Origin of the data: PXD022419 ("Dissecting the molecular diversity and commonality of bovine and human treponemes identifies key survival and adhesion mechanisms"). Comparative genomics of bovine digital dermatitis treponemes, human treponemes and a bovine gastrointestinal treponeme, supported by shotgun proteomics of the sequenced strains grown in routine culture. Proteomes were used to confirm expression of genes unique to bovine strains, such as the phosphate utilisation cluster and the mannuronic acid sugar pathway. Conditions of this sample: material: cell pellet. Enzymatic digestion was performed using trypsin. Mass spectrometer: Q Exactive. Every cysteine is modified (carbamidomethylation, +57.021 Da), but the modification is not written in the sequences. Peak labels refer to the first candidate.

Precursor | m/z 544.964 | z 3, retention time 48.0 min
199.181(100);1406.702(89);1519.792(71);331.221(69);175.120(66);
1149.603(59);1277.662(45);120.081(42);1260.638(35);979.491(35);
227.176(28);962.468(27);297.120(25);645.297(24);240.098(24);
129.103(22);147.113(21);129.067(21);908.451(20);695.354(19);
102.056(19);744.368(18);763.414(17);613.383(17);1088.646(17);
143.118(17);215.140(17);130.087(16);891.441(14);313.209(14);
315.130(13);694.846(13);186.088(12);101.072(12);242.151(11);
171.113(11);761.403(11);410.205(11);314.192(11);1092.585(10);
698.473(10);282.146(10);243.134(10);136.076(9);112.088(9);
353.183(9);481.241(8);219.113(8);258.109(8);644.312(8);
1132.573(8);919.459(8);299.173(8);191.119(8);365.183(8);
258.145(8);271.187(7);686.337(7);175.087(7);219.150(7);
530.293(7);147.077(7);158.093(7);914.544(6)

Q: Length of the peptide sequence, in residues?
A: It has 14 residues.

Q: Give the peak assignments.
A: 199.181 a2 | 1406.702 y12 | 1519.792 y13 | 331.221 y2 | 175.120 y1 | 1149.603 y10 | 1277.662 y11 | 120.081 immonium F | 1260.638 y11-NH3 | 979.491 y8 | 227.176 b2 | 962.468 y8-NH3 | 297.120 internal-EQG-H2O | 645.297 y5-NH3 | 240.098 internal-EQ-H2O | 908.451 y7 | 695.354 y12-H2O^2+ M+1 | 102.056 immonium E | 744.368 y6-NH3 | 143.118 internal-GI-CO | 215.140 internal-LE-CO | 891.441 y7-NH3 | 313.209 y2-H2O | 315.130 internal-EQG | 694.846 y12-H2O^2+ | 186.088 internal-QG | 101.072 immonium Q | 242.151 internal-GIA | 171.113 internal-GI | 314.192 y2-NH3 | 1092.585 y9 | 243.134 internal-LE | 112.088 immonium R-NH3 | 219.113 internal-AF | 258.109 internal-EQ | 644.312 y5-H2O | 1132.573 y10-NH3 | 299.173 internal-QGI | 191.119 internal-AF-CO | 158.093 y1-NH3

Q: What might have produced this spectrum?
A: ILEQGIAFVSEDRR, confident

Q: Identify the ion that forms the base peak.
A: Ion: a2. m/z: 199.181. Corresponds to the first 2 residues (IL), charge 1+, minus CO.

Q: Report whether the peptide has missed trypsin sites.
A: The sequence shows 1: after R13.

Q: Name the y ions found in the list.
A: y1, y2, y7, y8, y9, y10, y11, y12 and y13.

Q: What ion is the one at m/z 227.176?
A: The m/z 227.176 peak is b2, meaning the first 2 residues (IL), charge 1+.